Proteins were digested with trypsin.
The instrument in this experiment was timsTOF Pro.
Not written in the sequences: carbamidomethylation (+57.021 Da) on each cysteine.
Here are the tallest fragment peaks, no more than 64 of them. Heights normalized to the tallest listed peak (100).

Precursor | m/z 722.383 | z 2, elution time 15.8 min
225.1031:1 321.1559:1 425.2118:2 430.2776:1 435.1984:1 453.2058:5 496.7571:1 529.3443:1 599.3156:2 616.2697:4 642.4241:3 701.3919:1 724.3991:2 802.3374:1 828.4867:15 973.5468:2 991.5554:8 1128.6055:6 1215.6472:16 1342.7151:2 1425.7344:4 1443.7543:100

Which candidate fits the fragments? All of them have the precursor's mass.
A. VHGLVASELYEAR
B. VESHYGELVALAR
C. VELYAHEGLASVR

Chosen: B (VESHYGELVALAR). Matched b and y ions by option: 0 for A, 10 for B and 1 for C.

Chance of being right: 0.99
Matched peaks: 425.2118 [a(4)]; 430.2776 [y(4)]; 435.1984 [b(4)-H2O]; 453.2058 [b(4)]; 529.3443 [y(5)]; 599.3156 [y(11)-H2O^2]; 616.2697 [b(5)]; 642.4241 [y(6)]; 802.3374 [b(7)]; 828.4867 [y(8)]; 973.5468 [y(9)-H2O]; 991.5554 [y(9)]; 1128.6055 [y(10)]; 1215.6472 [y(11)]; 1443.7543 [precursor]